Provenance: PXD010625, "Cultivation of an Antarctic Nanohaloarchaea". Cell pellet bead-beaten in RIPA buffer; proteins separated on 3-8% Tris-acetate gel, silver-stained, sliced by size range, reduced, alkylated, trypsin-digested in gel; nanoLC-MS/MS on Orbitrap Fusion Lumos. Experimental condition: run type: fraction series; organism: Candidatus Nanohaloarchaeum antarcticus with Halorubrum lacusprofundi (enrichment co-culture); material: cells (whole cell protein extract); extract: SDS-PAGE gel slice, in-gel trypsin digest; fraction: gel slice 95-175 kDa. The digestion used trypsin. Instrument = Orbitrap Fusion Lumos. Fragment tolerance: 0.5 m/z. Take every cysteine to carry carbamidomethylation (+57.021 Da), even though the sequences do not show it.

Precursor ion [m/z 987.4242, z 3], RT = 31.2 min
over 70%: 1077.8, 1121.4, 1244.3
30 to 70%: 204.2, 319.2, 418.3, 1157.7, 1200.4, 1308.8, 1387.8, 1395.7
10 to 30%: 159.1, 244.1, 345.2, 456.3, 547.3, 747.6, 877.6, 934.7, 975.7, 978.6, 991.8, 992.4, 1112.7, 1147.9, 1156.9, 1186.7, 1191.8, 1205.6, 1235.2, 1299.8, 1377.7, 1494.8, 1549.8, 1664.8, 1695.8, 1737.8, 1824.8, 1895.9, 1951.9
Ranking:
  WGTESSASGDDDEEVSEREFTVEVN[Deamidated]GK [99%]
Chemical formula: C122H182N32O54 | Monoisotopic mass: 2959.2479 Da | Matched intensity: 78% | Cleavages seen: 16 of 26 | Residues whose order the peaks leave open: G9-D10, D12-E14, S16-V22, G26-K27
Interpreted peaks:
- y20^2+, 1121.4
- y23^2+, 1244.3
- y19^2+, 1077.8
- y22^2+, 1200.4
- y3, 319.2
- y2, 204.2
- y11 or y24^2+, 1308.8
- y12, 1395.7
- y26^2+, 1387.8
- y4, 418.3
- y23-18^2+, 1235.2
- y21^2+, 1156.9
- y5, 547.3
- y16^2+, 934.7
- immonium W, 159.1
- y7 or y13^2+, 747.6
- y17^2+, 992.4
- b10, 978.6
- y12-18, 1377.7
- y20-18^2+, 1112.7
- y22-18^2+, 1191.8
- y13, 1494.8
- b2, 244.1
- b3, 345.2
- y24-18^2+, 1299.8
- b4-18, 456.3